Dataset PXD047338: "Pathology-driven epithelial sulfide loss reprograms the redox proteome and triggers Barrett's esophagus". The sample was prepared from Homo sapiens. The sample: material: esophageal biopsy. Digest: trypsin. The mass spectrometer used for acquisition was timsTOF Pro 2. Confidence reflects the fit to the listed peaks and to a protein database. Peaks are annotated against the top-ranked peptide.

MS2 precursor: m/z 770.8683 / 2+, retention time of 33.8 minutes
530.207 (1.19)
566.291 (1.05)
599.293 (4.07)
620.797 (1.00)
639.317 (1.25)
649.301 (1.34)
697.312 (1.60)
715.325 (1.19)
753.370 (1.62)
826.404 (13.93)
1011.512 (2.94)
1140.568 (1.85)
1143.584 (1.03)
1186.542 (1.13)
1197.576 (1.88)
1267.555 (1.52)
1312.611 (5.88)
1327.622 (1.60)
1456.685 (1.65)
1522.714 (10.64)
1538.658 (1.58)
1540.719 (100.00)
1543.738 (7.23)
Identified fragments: 566.291 = y4 | 826.404 = y6 +PY | 1011.512 = y8 +GK | 1140.568 = y9 +E | 1197.576 = y10 +G | 599.293 = y10^2 | 1312.611 = y11 +D | 530.207 = b5 | 715.325 = b7 +GK | 1267.555 = b11 | 697.312 = b7-H2O | 1540.719 = prec
Match: EVDGEGKPYYEVR
Conf.: confident
Modified residues: none
Calculated mass: 1539.7205 Da
Precursor mass error: +1.0 ppm
Bond coverage: 7 of 12
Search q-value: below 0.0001
Taxon: Homo sapiens
Measured neutral mass: 1539.722 Da
Order not fixed by the main ion series: E1-V2, G6-K7, P8-Y9, Y10-E11, V12-R13